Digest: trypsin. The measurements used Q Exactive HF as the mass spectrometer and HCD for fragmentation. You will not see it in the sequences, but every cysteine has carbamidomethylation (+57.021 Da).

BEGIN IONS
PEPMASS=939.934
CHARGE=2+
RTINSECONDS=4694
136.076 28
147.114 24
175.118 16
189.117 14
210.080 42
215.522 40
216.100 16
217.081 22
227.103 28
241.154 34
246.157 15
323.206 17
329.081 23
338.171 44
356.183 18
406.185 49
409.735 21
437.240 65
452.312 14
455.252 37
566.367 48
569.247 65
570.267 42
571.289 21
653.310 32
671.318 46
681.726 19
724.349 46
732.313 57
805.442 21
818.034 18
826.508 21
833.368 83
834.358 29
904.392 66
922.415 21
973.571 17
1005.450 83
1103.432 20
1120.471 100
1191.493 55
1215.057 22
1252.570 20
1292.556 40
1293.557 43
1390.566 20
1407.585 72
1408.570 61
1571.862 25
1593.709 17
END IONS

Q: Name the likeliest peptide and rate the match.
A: LTSLQTDDTATYYCAR 0.99

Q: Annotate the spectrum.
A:
136.076 imm. Y
175.118 y1
246.157 y2
406.185 y3
569.247 y4
732.313 y5
833.368 y6
904.392 y7
1005.450 y8
1103.432 y9-NH3
1120.471 y9

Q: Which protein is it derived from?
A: IgA heavy chain variable region (K7TH59), residues 83 to 98; it is shared, with other genes numbering 1.